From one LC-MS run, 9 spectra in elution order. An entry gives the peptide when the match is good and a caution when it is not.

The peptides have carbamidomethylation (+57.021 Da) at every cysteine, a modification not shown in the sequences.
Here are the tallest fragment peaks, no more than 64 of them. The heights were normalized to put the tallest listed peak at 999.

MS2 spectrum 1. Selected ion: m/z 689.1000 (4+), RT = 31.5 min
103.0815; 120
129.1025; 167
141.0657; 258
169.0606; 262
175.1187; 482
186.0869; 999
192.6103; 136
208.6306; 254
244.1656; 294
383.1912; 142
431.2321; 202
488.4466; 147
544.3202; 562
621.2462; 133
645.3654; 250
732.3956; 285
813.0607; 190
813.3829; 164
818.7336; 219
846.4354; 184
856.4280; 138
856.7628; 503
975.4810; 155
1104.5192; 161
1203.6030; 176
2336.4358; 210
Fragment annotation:
y1+ 175.1187
y3+ 431.2321
y4+ 544.3202
y5+ 645.3654
y6+ 732.3956
y7+ 846.4354
y8+ 975.4810
y9+ 1104.5192
y10+ 1203.6030
y14++ 856.4280
y20+++ 818.7336
b2+ 186.0869
b2-NH3+ 169.0606
Possible sequences:
1) ANLEELRSQHNEKVEENSTLQQR at M+1 (confidence 0.95)

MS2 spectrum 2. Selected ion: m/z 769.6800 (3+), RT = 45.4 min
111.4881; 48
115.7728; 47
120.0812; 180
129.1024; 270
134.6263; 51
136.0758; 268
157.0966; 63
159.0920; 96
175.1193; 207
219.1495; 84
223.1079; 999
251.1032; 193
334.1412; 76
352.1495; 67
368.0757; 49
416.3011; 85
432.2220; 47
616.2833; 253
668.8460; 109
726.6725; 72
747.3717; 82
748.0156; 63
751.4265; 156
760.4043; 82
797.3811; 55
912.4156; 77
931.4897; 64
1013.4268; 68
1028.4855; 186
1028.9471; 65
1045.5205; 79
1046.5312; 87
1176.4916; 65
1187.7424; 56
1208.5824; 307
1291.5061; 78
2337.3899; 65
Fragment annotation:
y1+ 175.1193
y3+ 416.3011
y8+ 931.4897
y9+ 1045.5205
y10+ 1208.5824
y11++ 668.8460
y15++ 912.4156
y17++ 1028.4855
b2+ 251.1032
b3+ 352.1495
b3-H2O+ 334.1412
a2+ 223.1079
imm(Y) 136.0758
imm(W) 159.0920
y9+ 13C 1046.5312
Possible sequences:
1) SYTMDDAWKYNGDVEDIKR at M+1 (confidence 0.99)

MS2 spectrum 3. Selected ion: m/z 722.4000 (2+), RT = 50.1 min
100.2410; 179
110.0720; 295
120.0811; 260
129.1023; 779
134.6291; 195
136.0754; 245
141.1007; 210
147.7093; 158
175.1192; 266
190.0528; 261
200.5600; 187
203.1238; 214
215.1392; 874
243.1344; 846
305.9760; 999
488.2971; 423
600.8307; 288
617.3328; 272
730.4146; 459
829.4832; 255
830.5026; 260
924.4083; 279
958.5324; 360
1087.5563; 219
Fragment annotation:
y1+ 175.1192
y4+ 488.2971
y5+ 617.3328
y6+ 730.4146
y7+ 829.4832
y8+ 958.5324
y9+ 1087.5563
y10++ 600.8307
b2+ 243.1344
a2+ 215.1392
Possible sequences:
1) ELLEEVLEGKQR at M+1 (confidence 0.99)

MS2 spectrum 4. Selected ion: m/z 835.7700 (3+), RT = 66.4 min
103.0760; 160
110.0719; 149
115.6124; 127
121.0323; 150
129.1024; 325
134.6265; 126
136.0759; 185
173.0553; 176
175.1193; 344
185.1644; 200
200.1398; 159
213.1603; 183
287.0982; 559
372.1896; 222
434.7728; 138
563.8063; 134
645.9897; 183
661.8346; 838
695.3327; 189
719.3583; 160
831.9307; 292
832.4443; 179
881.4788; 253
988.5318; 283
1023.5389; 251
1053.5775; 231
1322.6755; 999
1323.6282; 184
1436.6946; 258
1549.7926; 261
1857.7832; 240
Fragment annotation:
y1+ 175.1193
y5+ 695.3327
y8+ 1023.5389
y11+ 1322.6755
y11++ 661.8346
y12+ 1436.6946
y13+ 1549.7926
y14++ 831.9307
y15++ 881.4788
y17++ 988.5318
b2+ 173.0553
b3+ 287.0982
internal LV-CO 185.1644
internal LV 213.1603
imm(Y) 136.0759
Possible sequences:
1) GDNLETLVLLNPSDKSLYDELR at M+1 (confidence 0.99)

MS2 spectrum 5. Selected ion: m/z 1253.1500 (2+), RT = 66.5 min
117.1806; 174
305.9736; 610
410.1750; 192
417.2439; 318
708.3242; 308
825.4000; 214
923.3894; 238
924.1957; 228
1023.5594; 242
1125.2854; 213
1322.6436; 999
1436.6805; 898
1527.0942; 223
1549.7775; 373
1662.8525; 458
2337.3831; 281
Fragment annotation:
y3+ 417.2439
y8+ 1023.5594
y11+ 1322.6436
y12+ 1436.6805
y13+ 1549.7775
y14+ 1662.8525
b8-NH3+ 825.4000
Possible sequences:
1) GDNLETLVLLNPSDKSLYDELR at M+1 (confidence 0.80)
2) GDN(+0.98)LETLVLLNPSDKSLYDELR (confidence 0.10)
Deamidation and a 13C precursor both add about 1 Da.

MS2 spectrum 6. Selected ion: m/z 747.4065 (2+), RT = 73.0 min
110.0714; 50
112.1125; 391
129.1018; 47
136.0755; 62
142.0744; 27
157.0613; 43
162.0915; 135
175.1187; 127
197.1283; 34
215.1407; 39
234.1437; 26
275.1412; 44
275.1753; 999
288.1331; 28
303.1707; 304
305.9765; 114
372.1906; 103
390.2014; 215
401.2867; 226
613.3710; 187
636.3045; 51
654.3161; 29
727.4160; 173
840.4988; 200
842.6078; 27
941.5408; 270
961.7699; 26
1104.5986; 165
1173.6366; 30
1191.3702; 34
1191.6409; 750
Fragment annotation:
y1+ 175.1187
y3+ 401.2867
y5+ 613.3710
y6+ 727.4160
y7+ 840.4988
y8+ 941.5408
y9+ 1104.5986
y10+ 1191.6409
b2+ 303.1707
b3+ 390.2014
b5+ 654.3161
y10-H2O+ 1173.6366
b3-H2O+ 372.1906
b5-H2O+ 636.3045
a1+ 162.0915
a2+ 275.1753
internal TL-H2O 197.1283
internal TL 215.1407
imm(Y) 136.0755
Possible sequences:
1) (+26.02)-YLSYTLNPDLIR (confidence 0.75)

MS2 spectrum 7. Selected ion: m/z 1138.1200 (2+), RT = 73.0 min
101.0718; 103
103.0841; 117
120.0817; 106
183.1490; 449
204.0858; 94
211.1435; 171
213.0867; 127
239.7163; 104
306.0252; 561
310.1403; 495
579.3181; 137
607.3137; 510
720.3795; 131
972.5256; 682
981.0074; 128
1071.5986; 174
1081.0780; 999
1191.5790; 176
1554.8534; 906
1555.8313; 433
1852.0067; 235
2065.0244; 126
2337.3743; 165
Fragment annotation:
y10+ 972.5256
y11+ 1071.5986
y15+ 1554.8534
y18+ 1852.0067
y21++ 1081.0780
b2+ 211.1435
b6+ 607.3137
b7+ 720.3795
a2+ 183.1490
a6+ 579.3181
internal PD 213.0867
internal PPD 310.1403
imm(F) 120.0817
Possible sequences:
1) LPPDPSLPCILVGPGTGIAPFR at M+1 (confidence 0.90)

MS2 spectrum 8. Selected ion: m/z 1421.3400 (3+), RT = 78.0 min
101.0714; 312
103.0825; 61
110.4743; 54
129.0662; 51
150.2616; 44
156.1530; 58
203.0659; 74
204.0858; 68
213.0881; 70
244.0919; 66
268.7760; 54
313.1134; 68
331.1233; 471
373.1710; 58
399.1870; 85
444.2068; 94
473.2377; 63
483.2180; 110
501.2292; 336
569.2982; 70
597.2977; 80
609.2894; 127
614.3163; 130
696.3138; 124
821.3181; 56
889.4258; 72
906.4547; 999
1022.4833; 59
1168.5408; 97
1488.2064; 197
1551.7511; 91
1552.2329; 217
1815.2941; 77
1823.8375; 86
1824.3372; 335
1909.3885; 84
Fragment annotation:
y6+ 609.2894
y7+ 696.3138
y9+ 906.4547
y11+ 1168.5408
y18++ 1022.4833
y26++ 1488.2064
y28++ 1552.2329
y33++ 1824.3372
y35++ 1909.3885
b2+ 203.0659
b3+ 331.1233
b4+ 444.2068
b5+ 501.2292
b6+ 614.3163
y9-NH3+ 889.4258
b3-H2O+ 313.1134
b5-H2O+ 483.2180
a5+ 473.2377
internal AG 129.0662
internal PD 213.0881
internal DQ 244.0919
imm(Q) 101.0714
Possible sequences:
1) SDQIGLPDFNAGAMEN(+0.98)WGLVTYRENSLLFDPLSSSSSNK at M+1 (confidence 0.45)
2) SDQIGLPDFNAGAMENWGLVTYREN(+0.98)SLLFDPLSSSSSNK at M+1 (confidence 0.40)

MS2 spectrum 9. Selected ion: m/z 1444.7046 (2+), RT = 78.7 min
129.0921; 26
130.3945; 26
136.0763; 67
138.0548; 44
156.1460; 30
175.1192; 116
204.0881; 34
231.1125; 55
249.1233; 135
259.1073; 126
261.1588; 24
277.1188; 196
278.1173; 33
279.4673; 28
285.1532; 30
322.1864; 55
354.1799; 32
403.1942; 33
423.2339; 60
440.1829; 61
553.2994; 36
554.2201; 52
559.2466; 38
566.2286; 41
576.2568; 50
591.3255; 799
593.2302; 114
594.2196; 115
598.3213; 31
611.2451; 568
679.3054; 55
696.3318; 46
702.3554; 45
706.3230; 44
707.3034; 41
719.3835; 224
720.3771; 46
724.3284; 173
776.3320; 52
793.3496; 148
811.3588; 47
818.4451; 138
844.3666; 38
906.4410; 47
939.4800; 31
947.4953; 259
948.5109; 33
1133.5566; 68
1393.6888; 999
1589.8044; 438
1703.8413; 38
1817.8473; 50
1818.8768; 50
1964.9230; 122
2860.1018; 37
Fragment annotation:
y1+ 175.1192
y2+ 322.1864
y3+ 423.2339
y5+ 591.3255
y6+ 719.3835
y7+ 818.4451
y8+ 947.4953
y9+ 1133.5566
y11+ 1393.6888
y13+ 1589.8044
y14+ 1703.8413
b2+ 277.1188
b3+ 440.1829
b4+ 554.2201
b5+ 611.2451
b6+ 724.3284
b7+ 811.3588
y6-NH3+ 702.3554
b2-H2O+ 259.1073
b5-H2O+ 593.2302
b5-NH3+ 594.2196
b6-H2O+ 706.3230
b6-NH3+ 707.3034
b7-H2O+ 793.3496
b8-H2O+ 906.4410
a2+ 249.1233
a6+ 696.3318
internal LF 261.1588
internal NGI 285.1532
imm(Y) 136.0763
Possible sequences:
1) (+42.01)-AYYNGISLFNNPVPYWEVQPATFR (confidence 0.85)

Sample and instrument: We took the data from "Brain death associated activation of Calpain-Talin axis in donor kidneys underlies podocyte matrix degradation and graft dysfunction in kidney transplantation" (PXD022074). Taxon: Homo sapiens. Sample conditions: run type: fraction series; material: kidney cortex biopsy, pooled; fraction: gel slice 06. The enzyme used for digestion was trypsin. The instrument used was Q Exactive HF.